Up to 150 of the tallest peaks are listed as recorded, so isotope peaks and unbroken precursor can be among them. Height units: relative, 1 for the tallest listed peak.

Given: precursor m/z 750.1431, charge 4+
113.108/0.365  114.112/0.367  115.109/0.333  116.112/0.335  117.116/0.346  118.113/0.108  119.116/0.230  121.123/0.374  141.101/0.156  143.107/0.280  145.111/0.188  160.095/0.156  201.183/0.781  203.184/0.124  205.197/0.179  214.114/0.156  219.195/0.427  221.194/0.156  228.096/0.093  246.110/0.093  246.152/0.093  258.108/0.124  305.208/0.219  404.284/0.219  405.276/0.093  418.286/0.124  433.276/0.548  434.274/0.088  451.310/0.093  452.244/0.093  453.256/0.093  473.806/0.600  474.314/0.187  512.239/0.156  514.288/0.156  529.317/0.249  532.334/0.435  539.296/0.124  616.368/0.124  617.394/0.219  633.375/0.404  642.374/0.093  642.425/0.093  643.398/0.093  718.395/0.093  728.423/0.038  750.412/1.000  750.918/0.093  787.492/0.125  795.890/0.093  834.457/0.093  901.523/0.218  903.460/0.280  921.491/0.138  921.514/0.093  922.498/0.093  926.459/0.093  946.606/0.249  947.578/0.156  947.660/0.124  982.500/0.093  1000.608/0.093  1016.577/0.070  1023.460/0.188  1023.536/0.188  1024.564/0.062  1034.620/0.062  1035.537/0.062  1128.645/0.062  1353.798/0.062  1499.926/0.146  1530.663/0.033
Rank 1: [iTRAQ8plex]-QVTSNSLSGTQEDGLDDPRLEK[iTRAQ8plex] (confidence 90%)
Molecular formula: C111[13C]14H209N35[15N]2O47 | Monoisotopic mass: 2996.5512 Da | Precursor error: -2.6 ppm | Matched intensity: 39% | Bonds covered: 8 of 21 | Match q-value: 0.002 | Neutral mass: 2996.543 Da | Order not shown by the fragments: S4-N5, S8-D17, P18-E21
Peak annotations: 473.806 -> y5++, 433.276 -> b1+, 532.334 -> b2+, 633.375 -> b3+, 121.123 -> tag reporter, 114.112 -> tag reporter, 113.108 -> tag reporter, 117.116 -> tag reporter, 116.112 -> tag reporter, 115.109 -> tag reporter, 946.606 -> y5+, 119.116 -> tag reporter, 921.491 -> b6+, 616.368 -> b3-NH3+, 118.113 -> tag reporter, 405.276 -> a1+, 451.310 -> y1+, 834.457 -> b5+, 922.498 -> b6+ iso1, 982.500 -> y15++, 1016.577 -> b7-H2O+

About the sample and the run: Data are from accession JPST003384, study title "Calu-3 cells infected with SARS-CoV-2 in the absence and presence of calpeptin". The analysed material came from Homo sapiens. Sample conditions: strain: Calu-3; material: cells. Digestion was done with trypsin. MS instrument: TripleTOF 5600.